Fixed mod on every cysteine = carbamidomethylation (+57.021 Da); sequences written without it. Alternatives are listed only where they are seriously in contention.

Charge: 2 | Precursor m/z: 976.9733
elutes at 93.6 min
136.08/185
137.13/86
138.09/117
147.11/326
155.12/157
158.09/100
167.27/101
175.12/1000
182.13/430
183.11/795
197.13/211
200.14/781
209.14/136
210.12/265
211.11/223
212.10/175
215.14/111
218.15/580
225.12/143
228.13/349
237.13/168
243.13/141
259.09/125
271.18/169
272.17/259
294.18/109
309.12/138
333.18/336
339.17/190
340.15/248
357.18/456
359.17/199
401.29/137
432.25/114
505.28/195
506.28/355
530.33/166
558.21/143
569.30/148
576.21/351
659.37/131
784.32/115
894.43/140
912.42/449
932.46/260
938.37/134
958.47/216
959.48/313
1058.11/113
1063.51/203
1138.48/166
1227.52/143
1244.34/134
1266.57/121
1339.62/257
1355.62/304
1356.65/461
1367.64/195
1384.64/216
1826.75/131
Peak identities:
y1 +K 147.11
y2 +A 218.15
y3 +D 333.18
y4 +V 432.25
y5 +H 569.30
y12 1355.62
b2 +QV 228.13
b3 +E 357.18
b9 1063.51
b12 +TGY 1384.64
y10-NH3 1138.48
b2-H2O 210.12
b2-NH3 211.11
b3-H2O 339.17
b3-NH3 340.15
a2 200.14
a12 1356.65
Imm-Y 136.08
Proposed sequence: QVELQSLQDTGYHVDAK + a sodium ion in place of a proton (+21.982 Da) (site open) - strong, 90%
Source protein: Fungal lipase-type domain-containing protein (CHLRE_09g390615v5, A0A2K3DE56)
Residues: 117-133
Species: Chlamydomonas reinhardtii

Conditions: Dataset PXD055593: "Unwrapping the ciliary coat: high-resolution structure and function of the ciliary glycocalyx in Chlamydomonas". The sample was obtained from Chlamydomonas reinhardtii. Conditions of this sample: strain: M32; genotype: wild type; material: isolated cilia. The enzyme used for digestion was trypsin. The mass spectrometer used was Q Exactive HF, with HCD as the fragmentation method.